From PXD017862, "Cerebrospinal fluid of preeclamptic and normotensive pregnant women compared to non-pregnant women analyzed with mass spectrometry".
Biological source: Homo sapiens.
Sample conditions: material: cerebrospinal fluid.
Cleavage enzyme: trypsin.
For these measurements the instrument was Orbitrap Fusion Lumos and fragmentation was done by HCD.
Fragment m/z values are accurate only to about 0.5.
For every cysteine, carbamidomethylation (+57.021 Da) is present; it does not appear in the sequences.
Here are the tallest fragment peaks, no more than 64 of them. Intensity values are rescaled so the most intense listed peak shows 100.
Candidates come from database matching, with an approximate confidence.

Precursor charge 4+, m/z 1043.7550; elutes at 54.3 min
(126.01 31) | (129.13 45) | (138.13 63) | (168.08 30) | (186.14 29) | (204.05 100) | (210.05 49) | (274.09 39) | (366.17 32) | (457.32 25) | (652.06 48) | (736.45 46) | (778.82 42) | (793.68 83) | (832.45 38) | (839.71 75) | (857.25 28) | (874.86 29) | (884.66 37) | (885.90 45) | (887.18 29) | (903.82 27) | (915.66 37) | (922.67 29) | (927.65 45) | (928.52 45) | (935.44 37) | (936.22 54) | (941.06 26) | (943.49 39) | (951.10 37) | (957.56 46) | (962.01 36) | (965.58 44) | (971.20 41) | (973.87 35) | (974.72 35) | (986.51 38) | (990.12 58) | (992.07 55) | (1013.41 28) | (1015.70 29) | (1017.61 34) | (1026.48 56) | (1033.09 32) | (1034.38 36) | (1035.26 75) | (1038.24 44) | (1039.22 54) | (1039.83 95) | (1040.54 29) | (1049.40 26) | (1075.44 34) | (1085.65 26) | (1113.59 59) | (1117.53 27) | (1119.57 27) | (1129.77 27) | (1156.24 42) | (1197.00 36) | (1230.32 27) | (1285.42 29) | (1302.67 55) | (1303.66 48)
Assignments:
- y3 +YFK, 457.32
- y10, 1302.67
- y10²⁺, 652.06
- y17²⁺, 1038.24
- b12²⁺, 736.45
- b15²⁺ +LEG, 885.90
- b16²⁺ +V, 935.44
- b17²⁺ +I, 992.07
- b18²⁺ +N, 1049.40
- b23³⁺, 884.66
- b28³⁺, 1075.44
- y1-H2O, 129.13
- b14²⁺ or y22-H2O³⁺, 857.25
- precursor-H2O⁴⁺, 1039.22
- y10 iso1, 1303.66
Rank 1: NTVHDQEHIMEHLEGVINKPEAEMSPQELQLHYFK as its M+1 isotope (fair, 70%); else NTVHDQEHIMEHLEGVIN[+0.9840]KPEAEMSPQELQLHYFK (speculative, 10%)